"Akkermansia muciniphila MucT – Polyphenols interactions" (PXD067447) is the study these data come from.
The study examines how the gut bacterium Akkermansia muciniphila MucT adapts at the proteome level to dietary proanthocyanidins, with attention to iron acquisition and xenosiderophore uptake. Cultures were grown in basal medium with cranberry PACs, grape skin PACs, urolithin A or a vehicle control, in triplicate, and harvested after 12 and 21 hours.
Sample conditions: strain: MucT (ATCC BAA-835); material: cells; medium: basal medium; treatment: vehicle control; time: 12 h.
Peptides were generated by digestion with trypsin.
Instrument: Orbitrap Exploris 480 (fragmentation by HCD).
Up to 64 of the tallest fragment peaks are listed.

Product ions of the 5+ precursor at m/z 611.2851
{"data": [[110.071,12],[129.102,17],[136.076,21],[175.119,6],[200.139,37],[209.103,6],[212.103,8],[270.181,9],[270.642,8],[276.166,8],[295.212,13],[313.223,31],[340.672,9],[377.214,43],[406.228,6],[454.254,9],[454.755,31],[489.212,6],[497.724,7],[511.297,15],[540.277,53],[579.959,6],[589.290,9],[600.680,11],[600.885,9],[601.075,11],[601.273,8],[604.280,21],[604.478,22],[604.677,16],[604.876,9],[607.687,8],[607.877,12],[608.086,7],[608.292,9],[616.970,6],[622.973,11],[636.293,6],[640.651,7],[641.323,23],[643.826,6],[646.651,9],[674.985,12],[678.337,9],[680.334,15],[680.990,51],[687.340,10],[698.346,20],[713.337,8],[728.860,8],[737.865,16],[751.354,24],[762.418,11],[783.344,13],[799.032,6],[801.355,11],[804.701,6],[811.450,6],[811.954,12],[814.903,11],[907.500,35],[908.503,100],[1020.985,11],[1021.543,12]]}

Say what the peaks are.
175.119 → y1 +R
276.166 → y2 +T
377.214 → y3 +T
540.277 → y4 +Y
270.642 → y4²⁺
641.323 → y5 +T
698.346 → y6 +G
801.355 → y7 +C
643.826 → b12²⁺
687.340 → b13²⁺ +S
737.865 → b14²⁺ +T
814.903 → b16²⁺ +PG
589.290 → b17³⁺ +H
622.973 → b18³⁺ +T
646.651 → b19³⁺ +A
1020.985 → b20²⁺ +C
680.990 → b20³⁺
713.337 → b21³⁺ +P
751.354 → b22³⁺ +N
804.701 → b24³⁺ +CG
680.334 → y6-H2O
340.672 → y6-H2O²⁺
783.344 → y7-H2O
497.724 → y9-H2O²⁺
454.755 → b8-NH3²⁺
678.337 → b13-H2O²⁺
728.860 → b14-H2O²⁺
607.687 → parent-H2O⁵⁺
607.877 → parent-NH3⁵⁺
212.103 → internal PN
110.071 → imm H
136.076 → imm Y

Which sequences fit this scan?
APKLRKCQNCGSSTPGHTACPNCGTYTTR, 0.99

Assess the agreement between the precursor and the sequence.
A theoretical m/z of 611.2852 puts the error at -0.1 ppm.

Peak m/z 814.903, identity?
m/z 814.903 corresponds to b16²⁺, i.e. the first 16 residues (APKLRKCQNCGSSTPG), charge 2+.

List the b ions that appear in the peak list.
b12, b13, b14, b16, b17, b18, b19, b20, b21, b22 and b24.

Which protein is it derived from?
Large ribosomal subunit protein bL32 (rpmF, B2UMG0), residues 24 to 52.